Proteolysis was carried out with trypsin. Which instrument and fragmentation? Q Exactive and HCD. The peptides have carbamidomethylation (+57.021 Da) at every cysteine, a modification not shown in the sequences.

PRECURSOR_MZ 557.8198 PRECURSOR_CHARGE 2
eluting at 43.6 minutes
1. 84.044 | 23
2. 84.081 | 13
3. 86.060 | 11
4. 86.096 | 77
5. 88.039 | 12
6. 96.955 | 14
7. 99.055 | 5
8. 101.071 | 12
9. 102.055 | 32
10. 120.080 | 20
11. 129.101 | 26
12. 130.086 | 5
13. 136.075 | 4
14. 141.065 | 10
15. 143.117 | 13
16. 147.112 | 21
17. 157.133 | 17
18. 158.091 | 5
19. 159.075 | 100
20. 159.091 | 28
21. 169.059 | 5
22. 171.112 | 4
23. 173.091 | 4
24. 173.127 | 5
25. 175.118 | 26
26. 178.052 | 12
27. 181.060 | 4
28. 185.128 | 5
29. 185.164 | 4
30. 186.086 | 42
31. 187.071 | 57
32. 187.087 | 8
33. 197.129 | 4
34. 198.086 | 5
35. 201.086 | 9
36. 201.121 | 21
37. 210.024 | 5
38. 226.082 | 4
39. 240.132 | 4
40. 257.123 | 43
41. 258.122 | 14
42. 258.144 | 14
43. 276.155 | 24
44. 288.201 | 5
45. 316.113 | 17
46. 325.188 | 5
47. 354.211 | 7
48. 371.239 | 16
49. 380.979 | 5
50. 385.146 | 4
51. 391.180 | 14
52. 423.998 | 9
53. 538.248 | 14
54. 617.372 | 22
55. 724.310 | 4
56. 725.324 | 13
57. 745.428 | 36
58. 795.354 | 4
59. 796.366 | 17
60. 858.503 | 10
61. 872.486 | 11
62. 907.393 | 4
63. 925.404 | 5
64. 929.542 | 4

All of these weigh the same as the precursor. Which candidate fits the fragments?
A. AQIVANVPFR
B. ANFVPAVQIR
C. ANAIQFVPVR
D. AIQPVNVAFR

C
The counts of b and y ions that match are 1 for A, 4 for B, 8 for C and 2 for D.

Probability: 0.99
Peaks accounted for: 84.044: Imm-Q-NH3, 86.096: Imm-L/I, 101.071: Imm-Q, 120.080: Imm-F, 158.091: a2, 169.059: b2-NH3, 175.118: y1, 186.086: b2, 257.123: b3, 354.211: y3-NH3, 371.239: y3, 617.372: y5, 745.428: y6, 858.503: y7, 929.542: y8